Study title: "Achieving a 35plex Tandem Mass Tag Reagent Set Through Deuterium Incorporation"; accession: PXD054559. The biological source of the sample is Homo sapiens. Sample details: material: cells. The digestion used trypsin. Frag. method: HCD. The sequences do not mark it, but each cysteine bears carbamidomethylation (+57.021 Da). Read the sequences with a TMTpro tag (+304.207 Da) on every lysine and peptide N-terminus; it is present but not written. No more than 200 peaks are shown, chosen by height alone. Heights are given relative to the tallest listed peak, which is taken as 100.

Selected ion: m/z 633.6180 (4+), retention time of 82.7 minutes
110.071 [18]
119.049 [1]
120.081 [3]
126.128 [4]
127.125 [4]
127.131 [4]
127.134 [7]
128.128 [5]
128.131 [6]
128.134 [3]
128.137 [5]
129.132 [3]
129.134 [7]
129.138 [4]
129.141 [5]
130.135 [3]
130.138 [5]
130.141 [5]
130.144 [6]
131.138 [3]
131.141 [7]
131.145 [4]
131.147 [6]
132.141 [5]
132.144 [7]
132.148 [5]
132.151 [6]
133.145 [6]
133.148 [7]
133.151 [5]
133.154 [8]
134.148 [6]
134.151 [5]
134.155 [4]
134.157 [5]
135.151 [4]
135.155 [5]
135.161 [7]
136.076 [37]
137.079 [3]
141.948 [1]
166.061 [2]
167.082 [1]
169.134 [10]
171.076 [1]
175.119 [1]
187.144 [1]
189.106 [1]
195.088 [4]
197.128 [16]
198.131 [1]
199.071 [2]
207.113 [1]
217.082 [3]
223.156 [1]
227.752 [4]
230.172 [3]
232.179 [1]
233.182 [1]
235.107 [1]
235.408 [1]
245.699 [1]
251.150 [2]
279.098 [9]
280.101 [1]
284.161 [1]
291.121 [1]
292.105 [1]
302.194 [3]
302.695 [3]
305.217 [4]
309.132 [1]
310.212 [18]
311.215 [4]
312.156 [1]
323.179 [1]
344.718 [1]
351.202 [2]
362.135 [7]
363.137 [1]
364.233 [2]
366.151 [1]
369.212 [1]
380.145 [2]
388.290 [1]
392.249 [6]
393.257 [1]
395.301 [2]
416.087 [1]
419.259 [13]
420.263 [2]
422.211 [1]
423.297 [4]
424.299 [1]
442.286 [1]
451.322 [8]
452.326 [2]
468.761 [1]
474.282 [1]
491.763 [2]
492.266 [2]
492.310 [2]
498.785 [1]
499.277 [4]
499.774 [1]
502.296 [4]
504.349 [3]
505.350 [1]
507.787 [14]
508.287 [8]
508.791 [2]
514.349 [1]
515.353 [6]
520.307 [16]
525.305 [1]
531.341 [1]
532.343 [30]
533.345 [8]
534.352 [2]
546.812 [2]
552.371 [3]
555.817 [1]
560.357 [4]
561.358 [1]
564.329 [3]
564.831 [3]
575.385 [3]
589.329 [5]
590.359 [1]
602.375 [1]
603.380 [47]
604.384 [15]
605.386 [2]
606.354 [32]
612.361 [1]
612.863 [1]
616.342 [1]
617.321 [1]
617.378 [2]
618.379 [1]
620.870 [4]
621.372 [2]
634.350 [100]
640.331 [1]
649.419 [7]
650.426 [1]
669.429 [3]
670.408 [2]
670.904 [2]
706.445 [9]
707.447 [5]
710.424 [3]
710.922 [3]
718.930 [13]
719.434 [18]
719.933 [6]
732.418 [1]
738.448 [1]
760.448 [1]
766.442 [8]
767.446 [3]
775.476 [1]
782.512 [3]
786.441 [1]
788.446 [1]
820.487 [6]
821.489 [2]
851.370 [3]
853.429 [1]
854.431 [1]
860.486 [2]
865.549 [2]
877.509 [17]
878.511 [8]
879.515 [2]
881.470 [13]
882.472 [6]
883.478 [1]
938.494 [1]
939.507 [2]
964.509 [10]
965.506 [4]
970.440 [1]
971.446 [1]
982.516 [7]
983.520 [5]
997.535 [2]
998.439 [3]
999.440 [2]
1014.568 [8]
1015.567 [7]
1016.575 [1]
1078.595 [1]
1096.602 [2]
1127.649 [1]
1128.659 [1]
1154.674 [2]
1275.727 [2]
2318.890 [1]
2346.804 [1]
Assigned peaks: 451.322 [y1 +K] | 552.371 [y2 +T] | 649.419 [y3 +P] | 706.445 [y4 +G] | 820.487 [y5 +N] | 877.509 [y6 +G] | 1014.568 [y7 +H] | 507.787 [y7^2+] | 1127.649 [y8 +I] | 564.329 [y8^2+] | 620.870 [y9^2+ +L] | 670.408 [y10^2+ +V] | 718.930 [y11^2+ +P] | 775.476 [y12^2+ +L] | 419.259 [b1 +N] | 532.343 [b2 +L] | 603.380 [b3 +A] | 766.442 [b4 +Y] | 881.470 [b5 +D] | 982.516 [b6 +T] | 344.718 [y4-H2O^2+] | 860.486 [y6-NH3] | 997.535 [y7-NH3] | 498.785 [y7-H2O^2+] | 499.277 [y7-NH3^2+] | 555.817 [y8-NH3^2+] | 612.361 [y9-NH3^2+] | 710.424 [y11-NH3^2+] | 964.509 [b6-H2O] | 504.349 [a2] | 575.385 [a3] | 738.448 [a4] | 169.134 [internal-PV-CO] | 195.088 [internal-HG] | 197.128 [internal-PV] | 199.071 [internal-DT-H2O] | 207.113 [internal-AY-CO] | 217.082 [internal-DT] | 223.156 [internal-IH-CO] | 235.107 [internal-AY] | 251.150 [internal-IH] | 279.098 [internal-YD] | 309.132 [internal-HGN] | 310.212 [internal-LPV] | 362.135 [internal-YDT-H2O] | 364.233 [internal-LIH] | 366.151 [internal-HGNG] | 380.145 [internal-YDT] | 423.297 [internal-LPVL] | 560.357 [internal-PVLIH] | 617.378 [internal-PVLIHG] | 110.071 [Imm-H] | 136.076 [Imm-Y] | 305.217 [intact tag] | 126.128 [tag reporter] | 127.125 [tag reporter] | 127.131 [tag reporter] | 127.134 [tag reporter] | 128.128 [tag reporter] | 128.131 [tag reporter] | 128.134 [tag reporter] | 128.137 [tag reporter] | 129.132 [tag reporter] | 129.134 [tag reporter] | 129.138 [tag reporter] | 129.141 [tag reporter] | 130.135 [tag reporter] | 130.138 [tag reporter] | 130.141 [tag reporter] | 130.144 [tag reporter] | 131.138 [tag reporter] | 131.141 [tag reporter] | 131.145 [tag reporter] | 131.147 [tag reporter] | 132.141 [tag reporter] | 132.144 [tag reporter] | 132.148 [tag reporter] | 132.151 [tag reporter] | 133.145 [tag reporter] | 133.148 [tag reporter] | 133.151 [tag reporter] | 133.154 [tag reporter] | 134.148 [tag reporter] | 134.151 [tag reporter] | 134.155 [tag reporter] | 134.157 [tag reporter] | 135.151 [tag reporter] | 135.155 [tag reporter] | 135.161 [tag reporter] | 137.079 [Imm-Y M+1] | 198.131 [internal-PV M+1] | 280.101 [internal-YD M+1] | 311.215 [internal-LPV M+1] | 363.137 [internal-YDT-H2O M+1] | 420.263 [b1 M+1] | 424.299 [internal-LPVL M+1] | 452.326 [y1 M+1] | 505.350 [a2 M+1] | 508.287 [y7^2+ M+1] | 508.791 [y7^2+ M+2] | 533.345 [b2 M+1] | 534.352 [b2 M+2] | 561.358 [internal-PVLIH M+1] | 564.831 [y8^2+ M+1] | 604.384 [b3 M+1] | 605.386 [b3 M+2] | 612.863 [y9-NH3^2+ M+1] | 618.379 [internal-PVLIHG M+1] | 621.372 [y9^2+ M+1] | 650.426 [y3 M+1] | 670.904 [y10^2+ M+1] | 707.447 [y4 M+1] | 710.922 [y11-NH3^2+ M+1] | 719.434 [y11^2+ M+1] | 719.933 [y11^2+ M+2] | 767.446 [b4 M+1] | 821.489 [y5 M+1] | 878.511 [y6 M+1] | 879.515 [y6 M+2] | 882.472 [b5 M+1] | 883.478 [b5 M+2] | 965.506 [b6-H2O M+1] | 983.520 [b6 M+1] | 1015.567 [y7 M+1] | 1016.575 [y7 M+2] | 1128.659 [y8 M+1]
Possible sequences:
* NLAYDTLPVLIHGNGPTK: very high, 99%
Chemical formula: C103[13C]14H189N25[15N]4O32; Theoretical neutral mass: 2530.4405 Da; Backbone bonds with an ion: 17 of 17; Residues whose order the peaks leave open: none